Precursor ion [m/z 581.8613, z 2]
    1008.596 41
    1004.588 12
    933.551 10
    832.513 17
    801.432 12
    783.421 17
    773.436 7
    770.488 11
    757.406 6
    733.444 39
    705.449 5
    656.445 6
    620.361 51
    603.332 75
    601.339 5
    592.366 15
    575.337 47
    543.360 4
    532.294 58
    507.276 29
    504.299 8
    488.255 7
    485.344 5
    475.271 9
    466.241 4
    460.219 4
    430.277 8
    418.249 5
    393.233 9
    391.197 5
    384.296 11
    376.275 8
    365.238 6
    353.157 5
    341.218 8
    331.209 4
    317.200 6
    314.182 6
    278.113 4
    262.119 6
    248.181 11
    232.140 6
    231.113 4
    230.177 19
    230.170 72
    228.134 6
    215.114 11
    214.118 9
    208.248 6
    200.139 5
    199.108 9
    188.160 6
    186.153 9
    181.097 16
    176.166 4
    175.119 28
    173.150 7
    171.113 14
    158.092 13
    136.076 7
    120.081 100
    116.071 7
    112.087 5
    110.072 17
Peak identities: 112.087: imm(R-17), 136.076: imm(Y), 158.092: y_1-17, 175.119: y_1, 215.114: y_2-17, 230.170: intact tag, 232.140: y_2, 314.182: y_3-17, 331.209: y_3, 341.218: internal NLI, 365.238: a_1, 393.233: b_1, 430.277: y_4, 507.276: b_2, 543.360: y_5, 592.366: a_3, 603.332: b_3-17, 620.361: b_3, 656.445: y_6, 705.449: a_4, 733.444: b_4, 770.488: y_7, 832.513: b_5
Matches:
  [+229.1629]-YNLIVVGR (confidence 99%)
Monoisotopic mass: 1161.7073 Da | Intensity explained: 44% | Bond coverage: 7 of 7 | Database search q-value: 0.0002 | Protein: DNA damage-binding protein 2 (DDB2, Q92466) | Protein positions: 348-355 | Measured neutral mass: 1161.708 Da | Residues whose order the peaks leave open: none

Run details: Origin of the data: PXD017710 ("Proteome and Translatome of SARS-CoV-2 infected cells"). Species of origin: Homo sapiens. The sample: run type: fraction series; material: cells; fraction: 6. Enzyme: trypsin. The mass spectrometer used was Q Exactive HF, with HCD as the fragmentation method.